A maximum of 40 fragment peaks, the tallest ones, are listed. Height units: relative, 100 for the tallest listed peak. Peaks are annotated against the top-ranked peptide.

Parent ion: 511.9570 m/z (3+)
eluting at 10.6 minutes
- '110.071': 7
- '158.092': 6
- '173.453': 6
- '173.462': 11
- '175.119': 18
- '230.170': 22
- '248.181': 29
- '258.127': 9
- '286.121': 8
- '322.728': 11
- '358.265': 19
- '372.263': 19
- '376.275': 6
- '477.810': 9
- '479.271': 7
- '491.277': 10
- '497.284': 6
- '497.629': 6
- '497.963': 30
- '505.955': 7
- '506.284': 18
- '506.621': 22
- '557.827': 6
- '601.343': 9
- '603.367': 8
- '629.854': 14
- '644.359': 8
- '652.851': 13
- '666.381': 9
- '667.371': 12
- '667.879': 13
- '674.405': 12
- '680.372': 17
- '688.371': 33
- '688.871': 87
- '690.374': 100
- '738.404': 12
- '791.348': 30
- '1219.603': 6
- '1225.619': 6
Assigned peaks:
y1 +R	175.119
y7	791.348
b2(2+) +(+229.16)-GK(+229.16)	322.728
b3(2+) +V	372.263
b5(2+) +PN	477.810
b6(2+) +C(+57.02)	557.827
b7(2+) +S	601.343
b8(2+) +G	629.854
b9(2+) +T	680.372
y1-NH3	158.092
precursor-H2O(3+)	505.955
precursor-NH3(3+)	506.284
cleaved tag	230.170
precursor-NH3(3+) iso1	506.621
Putative IDs:
  (+229.16)-GK(+229.16)VPNC(+57.02)SGTR, 0.99
PTMs: a TMT 6/10/11-plex tag on the N-terminus, a TMT 6/10/11-plex tag on K2 and carbamidomethylation on C6
Formula: C58[13C]8H114N18[15N]2O19S
Calculated monoisotopic mass: 1532.8499 Da
Precursor error: -0.5 ppm
Cleavages seen: 7 of 9
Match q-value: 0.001
Measured neutral mass: 1532.849 Da
Specificity: one end was not made by the enzyme

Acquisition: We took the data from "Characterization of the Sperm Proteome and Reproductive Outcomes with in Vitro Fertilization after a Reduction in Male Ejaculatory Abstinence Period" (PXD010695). The sample was obtained from Homo sapiens. enzyme=trypsin. For these measurements the instrument was Orbitrap Fusion and fragmentation was done by HCD.